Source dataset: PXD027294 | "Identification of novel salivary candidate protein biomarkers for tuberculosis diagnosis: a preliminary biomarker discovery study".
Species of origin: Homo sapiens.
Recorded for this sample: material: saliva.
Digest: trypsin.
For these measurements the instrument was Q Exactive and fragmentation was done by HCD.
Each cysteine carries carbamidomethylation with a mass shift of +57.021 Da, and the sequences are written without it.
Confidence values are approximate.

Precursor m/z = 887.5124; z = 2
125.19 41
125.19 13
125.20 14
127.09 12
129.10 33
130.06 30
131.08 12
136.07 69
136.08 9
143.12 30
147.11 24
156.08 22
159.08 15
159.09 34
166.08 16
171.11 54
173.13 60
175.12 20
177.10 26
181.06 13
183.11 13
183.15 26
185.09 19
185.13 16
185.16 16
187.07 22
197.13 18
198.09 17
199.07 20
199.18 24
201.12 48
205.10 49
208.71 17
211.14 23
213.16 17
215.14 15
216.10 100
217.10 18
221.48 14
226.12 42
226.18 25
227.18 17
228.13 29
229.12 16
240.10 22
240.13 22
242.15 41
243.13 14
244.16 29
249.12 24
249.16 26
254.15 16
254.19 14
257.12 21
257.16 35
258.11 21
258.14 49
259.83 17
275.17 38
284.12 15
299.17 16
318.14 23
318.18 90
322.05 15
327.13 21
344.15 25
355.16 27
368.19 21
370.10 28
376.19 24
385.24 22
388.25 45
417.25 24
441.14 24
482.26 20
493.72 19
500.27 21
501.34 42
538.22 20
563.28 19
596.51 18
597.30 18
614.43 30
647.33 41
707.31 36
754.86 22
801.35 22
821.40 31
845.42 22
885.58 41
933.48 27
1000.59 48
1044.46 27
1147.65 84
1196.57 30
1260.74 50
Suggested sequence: GLSQQLFDSALLLLQK [0.99]
Modifications: none; Formula: C81H136N20O24; Bond coverage: 11 of 15; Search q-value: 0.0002; From protein: BPI fold-containing family B member 2 (BPIFB2, Q8N4F0); Position in protein: 258-273; Species: Homo sapiens; Observed mass: 1773.010 Da; Peptide ends: one end was not made by the enzyme; Order not shown by the fragments: G1-L2, S9-L11
What each peak is: 1147.65 y10 | 171.11 b2 | 1260.74 y11 | 258.14 b3 | 1000.59 y9 | 388.25 y3 | 501.34 y4 | 885.58 y8 | 275.17 y2 | 257.16 y2-H2O | 129.10 y1-H2O | 614.43 y5 | 143.12 a2 | 344.15 int(SQQ) | 147.11 y1 | 240.13 b3-H2O | 385.24 int(SALL) | 368.19 b4-H2O